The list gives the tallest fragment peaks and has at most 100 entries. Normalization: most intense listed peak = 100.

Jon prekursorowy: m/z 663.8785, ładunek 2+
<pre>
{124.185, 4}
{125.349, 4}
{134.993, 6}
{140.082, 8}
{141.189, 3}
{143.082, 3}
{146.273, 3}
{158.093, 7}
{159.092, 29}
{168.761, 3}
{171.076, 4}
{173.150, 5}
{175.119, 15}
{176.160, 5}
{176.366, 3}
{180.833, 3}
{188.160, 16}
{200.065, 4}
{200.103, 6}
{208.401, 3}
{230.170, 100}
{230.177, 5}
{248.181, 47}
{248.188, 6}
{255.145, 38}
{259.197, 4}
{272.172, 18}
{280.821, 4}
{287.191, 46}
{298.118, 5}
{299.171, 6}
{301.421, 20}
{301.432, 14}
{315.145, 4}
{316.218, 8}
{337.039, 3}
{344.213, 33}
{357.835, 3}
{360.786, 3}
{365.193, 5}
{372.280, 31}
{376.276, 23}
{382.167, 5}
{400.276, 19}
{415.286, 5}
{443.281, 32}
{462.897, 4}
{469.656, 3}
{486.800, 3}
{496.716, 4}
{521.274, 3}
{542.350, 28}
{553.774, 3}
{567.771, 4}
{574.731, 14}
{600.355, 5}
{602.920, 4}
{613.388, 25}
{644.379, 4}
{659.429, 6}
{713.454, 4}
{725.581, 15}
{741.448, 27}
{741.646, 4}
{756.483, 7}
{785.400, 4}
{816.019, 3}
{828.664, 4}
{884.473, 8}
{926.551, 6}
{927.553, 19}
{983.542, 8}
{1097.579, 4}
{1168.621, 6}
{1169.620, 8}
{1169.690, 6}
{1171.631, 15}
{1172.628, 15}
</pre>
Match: [TMT6plex]-NVVAQWQPR 0.99
Protein: Tuftelin-interacting protein 11 (Tfip11, Q9ERA6)
Residues: 492-500
Organism: Mus musculus
Measured neutral mass: 1325.742 Da
Matched peaks:
* 158.093 = y1-NH3
* 159.092 = imm(W)
* 175.119 = y1
* 230.170 = tag ion
* 255.145 = y2-NH3
* 272.172 = y2
* 299.171 = VAQ internal
* 316.218 = a1
* 344.213 = b1
* 415.286 = a2
* 443.281 = b2
* 542.350 = b3
* 613.388 = b4
* 713.454 = a5
* 741.448 = b5
* 785.400 = y6
* 884.473 = y7
* 983.542 = y8

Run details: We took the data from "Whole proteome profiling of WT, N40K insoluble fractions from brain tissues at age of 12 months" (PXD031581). The sample originates from Mus musculus. The sample: run type: fraction series; material: hippocampus; time: 12 months of age; extract: RIPA-insoluble fraction (8 M urea, 2% SDS); tmt mix: wild type and N40K transgenic; fraction: 15. Enzymatic digestion was performed using trypsin. For these measurements the instrument was Q Exactive HF and fragmentation was done by HCD.